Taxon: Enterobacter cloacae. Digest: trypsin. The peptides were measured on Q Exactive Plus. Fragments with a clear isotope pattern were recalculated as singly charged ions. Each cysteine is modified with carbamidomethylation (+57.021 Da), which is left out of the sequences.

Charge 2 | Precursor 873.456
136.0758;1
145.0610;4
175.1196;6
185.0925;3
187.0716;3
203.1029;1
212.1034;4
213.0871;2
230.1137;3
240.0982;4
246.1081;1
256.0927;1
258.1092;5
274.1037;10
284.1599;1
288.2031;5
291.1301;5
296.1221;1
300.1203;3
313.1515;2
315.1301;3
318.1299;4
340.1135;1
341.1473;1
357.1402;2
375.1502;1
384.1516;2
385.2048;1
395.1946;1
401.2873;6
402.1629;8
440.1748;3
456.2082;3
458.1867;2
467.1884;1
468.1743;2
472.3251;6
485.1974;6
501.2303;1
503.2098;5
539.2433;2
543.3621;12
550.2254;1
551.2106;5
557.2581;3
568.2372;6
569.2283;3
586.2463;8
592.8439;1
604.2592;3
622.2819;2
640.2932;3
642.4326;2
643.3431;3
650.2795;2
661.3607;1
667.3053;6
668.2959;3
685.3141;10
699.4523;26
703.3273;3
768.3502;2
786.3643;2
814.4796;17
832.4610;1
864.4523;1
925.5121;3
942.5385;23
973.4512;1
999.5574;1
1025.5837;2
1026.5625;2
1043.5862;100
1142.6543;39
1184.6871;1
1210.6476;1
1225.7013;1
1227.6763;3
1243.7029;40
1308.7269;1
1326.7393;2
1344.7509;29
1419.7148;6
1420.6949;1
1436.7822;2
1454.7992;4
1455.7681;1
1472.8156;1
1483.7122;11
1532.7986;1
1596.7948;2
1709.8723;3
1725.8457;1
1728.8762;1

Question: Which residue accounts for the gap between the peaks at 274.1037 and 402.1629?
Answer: A gap of 128.0592 fits glutamine (Q), residue mass 128.0586.

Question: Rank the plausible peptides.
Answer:
* SGEQTTVTQDGVAALLR | confident, 99%

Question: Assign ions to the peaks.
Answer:
- b2, 145.0610
- y1, 175.1196
- int TT-H2O, 185.0925
- int GE, 187.0716
- int TT, 203.1029
- int QT-H2O, 212.1034
- int QT, 230.1137
- int EQ-H2O, 240.0982
- a3, 246.1081
- b3-H2O, 256.0927
- int EQ, 258.1092
- b3, 274.1037
- y2, 288.2031
- int GEQ, 315.1301
- b4-H2O, 384.1516
- y3, 401.2873
- b4, 402.1629
- y4, 472.3251
- b5-H2O, 485.1974
- b5, 503.2098
- y5, 543.3621
- b6-H2O, 586.2463
- b6, 604.2592
- y6, 642.4326
- b7-H2O, 685.3141
- y7, 699.4523
- b7, 703.3273
- b8-H2O, 786.3643
- y8, 814.4796
- p-H2O^2, 864.4523
- y9-NH3, 925.5121
- y9, 942.5385
- y10-H2O, 1025.5837
- y10-NH3, 1026.5625
- y10, 1043.5862
- y11, 1142.6543
- y12-H2O, 1225.7013
- y12, 1243.7029
- y13-H2O, 1326.7393
- y13, 1344.7509
- y14-H2O, 1454.7992
- y14, 1472.8156